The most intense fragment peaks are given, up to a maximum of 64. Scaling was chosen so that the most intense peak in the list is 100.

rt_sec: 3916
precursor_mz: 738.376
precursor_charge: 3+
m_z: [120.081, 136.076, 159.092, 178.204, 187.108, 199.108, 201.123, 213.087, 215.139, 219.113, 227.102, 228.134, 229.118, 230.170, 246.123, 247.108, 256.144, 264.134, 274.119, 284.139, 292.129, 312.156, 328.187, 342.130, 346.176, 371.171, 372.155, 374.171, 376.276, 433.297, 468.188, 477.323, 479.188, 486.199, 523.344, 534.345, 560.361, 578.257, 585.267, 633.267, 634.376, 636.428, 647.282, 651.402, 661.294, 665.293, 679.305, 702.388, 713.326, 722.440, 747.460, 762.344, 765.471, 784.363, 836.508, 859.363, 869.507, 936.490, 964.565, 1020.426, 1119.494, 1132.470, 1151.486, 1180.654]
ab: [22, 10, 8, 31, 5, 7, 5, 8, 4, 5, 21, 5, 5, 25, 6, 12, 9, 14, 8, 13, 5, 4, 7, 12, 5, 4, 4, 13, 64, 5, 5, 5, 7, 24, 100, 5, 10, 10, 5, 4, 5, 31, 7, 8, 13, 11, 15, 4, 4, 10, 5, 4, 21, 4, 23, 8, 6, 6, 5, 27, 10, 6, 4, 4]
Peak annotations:
* 376.28 = y1
* 523.34 = y2
* 636.43 = y3
* 765.47 = y4
* 836.51 = y5
* 964.57 = y6
* 292.13 = b2
* 665.29 = b5
* 762.34 = b6
* 747.46 = y4-H2O
* 274.12 = b2-H2O
* 371.17 = b3-H2O
* 372.16 = b3-NH3
* 647.28 = b5-H2O
* 1132.47 = b9-H2O
* 264.13 = a2
* 199.11 = int PE-CO
* 227.10 = int PE
* 228.13 = int VQ
* 256.14 = int PW-CO
* 284.14 = int PW
* 374.17 = int PEF
* 486.20 = int PWSD
* 585.27 = int PWSDV
* 713.33 = int PWSDVQ
* 120.08 = imm(F)
* 136.08 = imm(Y)
* 159.09 = imm(W)
* 230.17 = intact tag
Peptide call: QYPEFPWSDVQAEIFK[TMT6plex]
Estimated probability: 99%
Modified residues: a TMT 6/10/11-plex tag on K16
Formula: C103[13C]4H150N21[15N]O29
Theoretical neutral mass: 2212.1044 Da
Matched intensity: 63%
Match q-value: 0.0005
From protein: Tubulin--tyrosine ligase-like protein 12 (Ttll12, Q3UDE2)

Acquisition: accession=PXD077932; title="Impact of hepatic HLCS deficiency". Species sampled: Mus musculus. Sample details: run type: fraction series; material: liver; genotype: Hlcs floxed; time: 24 h fasted; tmt mix: eGFP-injected control and iCre-injected Hlcs liver knockout; fraction: 1. Protein cleavage by trypsin. Instrument = Orbitrap Fusion Lumos; fragmentation = HCD.